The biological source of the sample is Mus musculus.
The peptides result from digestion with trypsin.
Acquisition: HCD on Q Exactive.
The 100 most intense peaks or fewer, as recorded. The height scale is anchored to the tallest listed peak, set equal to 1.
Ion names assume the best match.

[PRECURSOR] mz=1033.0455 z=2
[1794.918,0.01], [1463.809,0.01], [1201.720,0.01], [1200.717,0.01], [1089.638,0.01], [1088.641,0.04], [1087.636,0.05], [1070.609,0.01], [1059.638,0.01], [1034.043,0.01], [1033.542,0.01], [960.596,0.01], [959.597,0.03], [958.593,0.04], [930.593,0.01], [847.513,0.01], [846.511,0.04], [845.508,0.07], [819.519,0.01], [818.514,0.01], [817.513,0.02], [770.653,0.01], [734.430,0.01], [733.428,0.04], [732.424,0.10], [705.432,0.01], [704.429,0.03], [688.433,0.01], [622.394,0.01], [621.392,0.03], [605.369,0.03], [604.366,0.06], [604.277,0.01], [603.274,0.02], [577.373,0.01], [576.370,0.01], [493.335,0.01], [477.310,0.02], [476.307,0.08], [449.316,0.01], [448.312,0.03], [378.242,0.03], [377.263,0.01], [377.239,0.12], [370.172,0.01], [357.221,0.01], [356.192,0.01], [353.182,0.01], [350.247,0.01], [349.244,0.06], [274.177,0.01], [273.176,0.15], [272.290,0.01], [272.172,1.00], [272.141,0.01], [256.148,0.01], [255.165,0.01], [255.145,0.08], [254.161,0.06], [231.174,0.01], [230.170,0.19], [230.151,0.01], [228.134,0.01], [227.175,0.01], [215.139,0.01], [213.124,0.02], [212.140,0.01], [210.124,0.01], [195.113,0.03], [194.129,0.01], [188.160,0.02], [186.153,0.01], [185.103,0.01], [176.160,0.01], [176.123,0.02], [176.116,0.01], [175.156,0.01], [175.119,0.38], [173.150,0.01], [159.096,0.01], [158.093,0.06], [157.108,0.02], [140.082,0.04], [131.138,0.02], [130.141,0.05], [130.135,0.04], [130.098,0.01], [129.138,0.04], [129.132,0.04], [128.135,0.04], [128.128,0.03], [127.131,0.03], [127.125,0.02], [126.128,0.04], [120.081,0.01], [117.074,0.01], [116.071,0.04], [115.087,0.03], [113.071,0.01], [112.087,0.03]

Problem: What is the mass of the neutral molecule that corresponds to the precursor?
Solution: 2064.076 Da. Working: subtract the proton mass 1.00728 from the m/z, then multiply by 2.

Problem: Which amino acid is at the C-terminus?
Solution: Arginine, i.e. R.

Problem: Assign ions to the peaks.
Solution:
272.172 y2
175.119 y1
230.170 intact tag
273.176 y2 isotope
377.239 b1
732.424 b4
255.145 y2-NH3
476.307 b2
845.508 b5
254.161 y2-H2O
604.366 b3
158.093 y1-NH3
349.244 a1
130.141 reporter
1087.636 b7
130.135 reporter
846.511 b5 isotope
129.138 reporter
733.428 b4 isotope
129.132 reporter
958.593 b6
128.135 reporter
1088.641 b7 isotope
126.128 reporter
959.597 b6 isotope
127.131 reporter
112.087 imm. R-NH3
448.312 a2
378.242 b1 isotope
704.429 a4
128.128 reporter
605.369 b3 isotope
127.125 reporter
176.123 y1 isotope
477.310 b2 isotope
603.274 y5
157.108 y1-H2O
131.138 reporter
817.513 a5
231.174 intact tag isotope
576.370 a3
120.081 imm. F
350.247 a1 isotope
1201.720 b8 isotope
960.596 b6 2nd isotope
256.148 y2-NH3 isotope
1200.717 b8
705.432 a4 isotope
734.430 b4 2nd isotope
847.513 b5 2nd isotope
1089.638 b7 2nd isotope
255.165 y2-H2O isotope
604.277 y5 isotope
818.514 a5 isotope
370.172 y3-NH3
449.316 a2 isotope
356.192 int(VQQ)
274.177 y2 2nd isotope
1070.609 b7-NH3
577.373 a3 isotope
228.134 int(VQ)
159.096 y1-NH3 isotope
1059.638 a7
930.593 a6
819.519 a5 2nd isotope
227.175 int(LL)

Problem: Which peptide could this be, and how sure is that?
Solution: [TMT6plex]-FVQQLLELFDSEDPR
Chance of being right: 99%

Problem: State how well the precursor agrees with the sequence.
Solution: Using the theoretical m/z of 1033.0438, one obtains an error of +1.6 ppm.